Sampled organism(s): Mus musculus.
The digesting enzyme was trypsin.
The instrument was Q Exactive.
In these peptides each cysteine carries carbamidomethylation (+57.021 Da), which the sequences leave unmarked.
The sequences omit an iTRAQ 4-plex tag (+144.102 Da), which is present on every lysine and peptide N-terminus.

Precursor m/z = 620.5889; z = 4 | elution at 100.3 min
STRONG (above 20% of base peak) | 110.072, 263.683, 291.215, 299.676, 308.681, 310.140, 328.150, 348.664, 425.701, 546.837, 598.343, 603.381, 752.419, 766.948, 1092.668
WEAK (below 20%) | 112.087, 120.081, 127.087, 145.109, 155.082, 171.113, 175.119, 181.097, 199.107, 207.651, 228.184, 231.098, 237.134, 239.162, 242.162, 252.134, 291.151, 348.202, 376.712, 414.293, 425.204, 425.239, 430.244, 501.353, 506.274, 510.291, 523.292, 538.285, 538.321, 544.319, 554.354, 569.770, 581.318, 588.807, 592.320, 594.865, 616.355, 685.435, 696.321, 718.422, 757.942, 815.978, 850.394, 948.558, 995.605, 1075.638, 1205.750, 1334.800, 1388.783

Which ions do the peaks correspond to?
Imm-R-NH3	112.09
internal PG-CO	127.09
tag ion	145.11
internal PG	155.08
internal PT-CO	171.11
internal PT-H2O	181.10
internal PT	199.11
b2 2+	207.65
internal TE	231.10
b3-H3PO4 2+	242.16
internal PGP	252.13
b3 2+	291.15
y1	291.22
b4-H3PO4 2+	299.68
internal PTE-H2O	310.14
internal PTE	328.15
b5-H3PO4 2+	348.20
b4 2+	348.66
b6-H3PO4 2+	376.71
b2	414.29
internal PPTE	425.20
b7-H3PO4 2+	425.24
b6 2+	425.70
y3	501.35
internal PPTEI	538.29
y9-NH3 2+	538.32
y9 2+	546.84
b10-H3PO4 2+	588.81
internal PGPRPS	592.32
y10-NH3 2+	594.87
b4-H3PO4	598.34
y10 2+	603.38
y5	685.44
b4	696.32
y12 2+	718.42
b6-H3PO4	752.42
y13-H2O 2+	757.94
y13 2+	766.95
b6	850.39
y8	995.61
y9-NH3	1075.64
y9	1092.67
y10	1205.75
y11	1334.80

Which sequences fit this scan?
LRS[Phospho]DPGPPTEIPGPRPSPLK (confidence 99%)

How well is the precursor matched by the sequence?
Calculated m/z: 620.5883; error: +1.0 ppm.

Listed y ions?
y1, y3, y5, y8, y9, y10, y11, y12 and y13.